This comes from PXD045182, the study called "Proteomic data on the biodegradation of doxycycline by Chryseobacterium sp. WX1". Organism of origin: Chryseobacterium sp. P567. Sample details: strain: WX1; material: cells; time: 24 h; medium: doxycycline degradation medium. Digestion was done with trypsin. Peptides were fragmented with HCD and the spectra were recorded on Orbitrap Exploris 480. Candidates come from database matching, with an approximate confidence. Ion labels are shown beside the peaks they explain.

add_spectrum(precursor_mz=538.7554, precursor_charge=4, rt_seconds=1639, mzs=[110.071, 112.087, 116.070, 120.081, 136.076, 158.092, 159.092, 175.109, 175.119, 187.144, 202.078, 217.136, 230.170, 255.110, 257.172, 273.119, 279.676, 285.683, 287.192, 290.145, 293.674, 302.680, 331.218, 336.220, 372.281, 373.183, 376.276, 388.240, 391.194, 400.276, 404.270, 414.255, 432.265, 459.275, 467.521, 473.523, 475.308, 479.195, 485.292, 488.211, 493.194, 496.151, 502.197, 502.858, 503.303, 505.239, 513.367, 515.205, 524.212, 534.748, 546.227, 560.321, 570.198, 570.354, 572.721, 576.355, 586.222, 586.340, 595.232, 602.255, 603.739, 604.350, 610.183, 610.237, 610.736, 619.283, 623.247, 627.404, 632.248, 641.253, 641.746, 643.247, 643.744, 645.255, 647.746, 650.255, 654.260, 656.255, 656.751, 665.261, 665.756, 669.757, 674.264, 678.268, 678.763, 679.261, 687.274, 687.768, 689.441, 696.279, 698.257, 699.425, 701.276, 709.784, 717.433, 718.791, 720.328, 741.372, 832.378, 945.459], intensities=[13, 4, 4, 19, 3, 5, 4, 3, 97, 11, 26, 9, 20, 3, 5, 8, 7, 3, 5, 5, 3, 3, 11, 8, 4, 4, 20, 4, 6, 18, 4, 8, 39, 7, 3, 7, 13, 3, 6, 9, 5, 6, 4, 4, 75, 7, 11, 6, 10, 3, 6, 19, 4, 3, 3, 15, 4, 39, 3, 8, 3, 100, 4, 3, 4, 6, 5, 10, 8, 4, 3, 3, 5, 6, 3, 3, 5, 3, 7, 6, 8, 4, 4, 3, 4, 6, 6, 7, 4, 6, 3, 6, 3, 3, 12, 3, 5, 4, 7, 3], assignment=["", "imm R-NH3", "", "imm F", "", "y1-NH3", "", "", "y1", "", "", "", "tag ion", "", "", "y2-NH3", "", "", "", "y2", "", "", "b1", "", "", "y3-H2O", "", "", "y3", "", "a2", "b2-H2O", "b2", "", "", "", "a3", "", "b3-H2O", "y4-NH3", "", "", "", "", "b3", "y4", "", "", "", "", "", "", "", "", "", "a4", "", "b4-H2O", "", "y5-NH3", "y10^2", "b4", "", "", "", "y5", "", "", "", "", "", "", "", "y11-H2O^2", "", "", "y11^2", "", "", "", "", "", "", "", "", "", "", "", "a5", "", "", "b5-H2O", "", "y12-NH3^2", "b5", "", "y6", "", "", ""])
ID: (+229.16)-TTATIQTDSVFTNNTDR, carrying a calcium ion in place of two protons (+37.947 Da) at an undetermined site
Chance of being right: 0.90
Measured neutral mass: 2150.992 Da